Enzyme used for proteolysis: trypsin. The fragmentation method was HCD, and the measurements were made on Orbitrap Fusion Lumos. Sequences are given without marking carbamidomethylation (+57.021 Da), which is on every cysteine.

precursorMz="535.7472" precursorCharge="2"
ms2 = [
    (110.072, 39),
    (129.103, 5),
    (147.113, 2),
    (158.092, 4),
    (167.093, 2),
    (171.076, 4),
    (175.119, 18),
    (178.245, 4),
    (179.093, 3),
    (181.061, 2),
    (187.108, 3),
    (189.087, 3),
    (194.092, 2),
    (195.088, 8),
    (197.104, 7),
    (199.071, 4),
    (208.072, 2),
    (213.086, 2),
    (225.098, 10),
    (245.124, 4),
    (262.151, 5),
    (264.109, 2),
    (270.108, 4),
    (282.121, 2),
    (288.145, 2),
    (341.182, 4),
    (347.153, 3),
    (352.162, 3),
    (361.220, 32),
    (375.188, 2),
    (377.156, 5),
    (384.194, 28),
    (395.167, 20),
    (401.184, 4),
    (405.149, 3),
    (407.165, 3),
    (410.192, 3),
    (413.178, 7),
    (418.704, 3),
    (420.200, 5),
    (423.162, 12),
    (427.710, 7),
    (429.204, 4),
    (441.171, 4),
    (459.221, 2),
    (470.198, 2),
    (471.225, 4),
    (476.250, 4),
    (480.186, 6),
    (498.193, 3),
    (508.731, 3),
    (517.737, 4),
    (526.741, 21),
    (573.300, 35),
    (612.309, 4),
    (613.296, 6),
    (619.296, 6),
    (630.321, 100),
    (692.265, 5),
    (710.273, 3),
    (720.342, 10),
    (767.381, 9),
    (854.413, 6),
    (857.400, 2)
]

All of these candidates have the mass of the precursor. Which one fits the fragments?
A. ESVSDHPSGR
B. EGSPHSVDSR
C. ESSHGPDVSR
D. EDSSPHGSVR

The answer is C. Matching the b and y ions to the spectrum gives 4 for A, 4 for B, 14 for C and 4 for D.

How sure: very strong
Assignments: 110.072 (Imm-H); 158.092 (y1-NH3); 167.093 (internal HG-CO); 175.119 (y1); 187.108 (internal VS); 189.087 (a2); 195.088 (internal HG); 197.104 (internal SH-CO); 199.071 (b2-H2O); 213.086 (internal PD); 225.098 (internal SH); 245.124 (y2-NH3); 262.151 (y2); 264.109 (internal SHG-H2O); 270.108 (internal GPD); 282.121 (internal SHG); 361.220 (y3); 375.188 (y7-H2O^2+); 384.194 (y7^2+); 407.165 (internal HGPD); 413.178 (a4); 418.704 (y8-H2O^2+); 423.162 (b4-H2O); 427.710 (y8^2+); 441.171 (b4); 459.221 (y4-NH3); 470.198 (a5); 471.225 (y9^2+); 476.250 (y4); 480.186 (b5-H2O); 498.193 (b5); 526.741 (prec-H2O^2+); 573.300 (y5); 612.309 (y6-H2O); 613.296 (y6-NH3); 630.321 (y6); 692.265 (b7-H2O); 710.273 (b7); 767.381 (y7); 854.413 (y8)